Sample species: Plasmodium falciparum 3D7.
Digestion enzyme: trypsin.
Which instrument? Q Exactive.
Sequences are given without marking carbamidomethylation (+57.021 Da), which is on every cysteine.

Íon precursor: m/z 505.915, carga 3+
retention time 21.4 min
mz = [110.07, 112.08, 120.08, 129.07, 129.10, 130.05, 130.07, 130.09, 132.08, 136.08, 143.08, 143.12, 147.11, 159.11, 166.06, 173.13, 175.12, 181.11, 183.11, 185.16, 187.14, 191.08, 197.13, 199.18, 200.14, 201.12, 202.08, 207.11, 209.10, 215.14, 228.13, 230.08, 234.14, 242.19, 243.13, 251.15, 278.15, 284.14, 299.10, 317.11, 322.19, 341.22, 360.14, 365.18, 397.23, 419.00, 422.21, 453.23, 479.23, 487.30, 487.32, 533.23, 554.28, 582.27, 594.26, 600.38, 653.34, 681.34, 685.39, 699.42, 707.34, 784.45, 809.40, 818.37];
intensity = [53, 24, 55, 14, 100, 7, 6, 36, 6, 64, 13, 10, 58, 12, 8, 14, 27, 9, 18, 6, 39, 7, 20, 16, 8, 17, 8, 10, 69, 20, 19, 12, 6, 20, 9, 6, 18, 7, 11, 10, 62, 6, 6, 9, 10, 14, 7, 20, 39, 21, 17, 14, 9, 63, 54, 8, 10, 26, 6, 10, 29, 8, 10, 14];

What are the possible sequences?
  AHIMEVQIN(+0.98)GGSMK, 99%

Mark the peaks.
y_1 at 147.11 | y_2 at 278.15 | y_3 at 365.18 | y_4 at 422.21 | y_5 at 479.23 | y_6 at 594.26 | y_7 at 707.34 | b_2 at 209.10 | b_3 at 322.19 | b_4 at 453.23 | b_5 at 582.27 | b_6 at 681.34 | b_7 at 809.40 | y_1-H2O at 129.10 | y_1-NH3 at 130.09 | y_8-NH3 at 818.37 | a_2 at 181.11 | a_5 at 554.28 | a_6 at 653.34 | int VQ-CO at 200.14 | int GGS at 202.08 | int VQ at 228.13 | int HI at 251.15 | int N(+0.98)GGS at 317.11 | int VQI at 341.22 | imm. H at 110.07

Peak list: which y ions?
y1, y2, y3, y4, y5, y6 and y7.